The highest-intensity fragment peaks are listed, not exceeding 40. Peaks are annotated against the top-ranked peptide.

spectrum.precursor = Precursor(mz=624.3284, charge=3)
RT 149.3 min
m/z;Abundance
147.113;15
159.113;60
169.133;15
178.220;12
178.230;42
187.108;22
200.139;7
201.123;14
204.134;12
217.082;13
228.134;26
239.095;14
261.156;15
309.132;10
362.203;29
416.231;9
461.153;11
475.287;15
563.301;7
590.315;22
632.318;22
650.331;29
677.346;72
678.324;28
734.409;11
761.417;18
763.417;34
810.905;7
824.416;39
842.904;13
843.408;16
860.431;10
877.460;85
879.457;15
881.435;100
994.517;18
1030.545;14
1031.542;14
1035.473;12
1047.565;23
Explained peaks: y(1) +K at 147.113 | y(2) +N at 261.156 | y(3) +T at 362.203 | y(4) +L at 475.287 | y(5) +D at 590.315 | y(6) +S at 677.346 | y(7) +F at 824.416 | y(8) +G at 881.435 | y(9) +L at 994.517 | b(4) at 416.231 | b(5) +F at 563.301 | b(6) +S at 650.331 | b(7) +I at 763.417 | b(8) +N at 877.460 | b(10) +LG at 1047.565 | b(6)-H2O at 632.318 | b(8)-NH3 at 860.431 | b(10)-NH3 at 1030.545 | internal-IN-CO at 200.139 | internal-SI at 201.123 | internal-IN at 228.134 | b(10)-NH3 isotope at 1031.542
Candidate peptides:
  KGMVFSINLGFSDLTNK, confident
Explained intensity: 65%
Bonds covered: 13 of 16
Measured neutral mass: 1869.963 Da

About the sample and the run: This one is from Mus musculus. Conditions of this sample: strain: TSGFP trophoblast stem cell line; material: trophoblast stem cells; genotype: Tbl1x-3xFlag overexpression; treatment: PD0325901; dose: 3 µM; extract: anti-FLAG co-immunoprecipitation of nuclear extract, on-bead digest; method: Orbitrap Fusion Lumos. Peptides were produced with trypsin as the protease. Fragment ions were generated by HCD.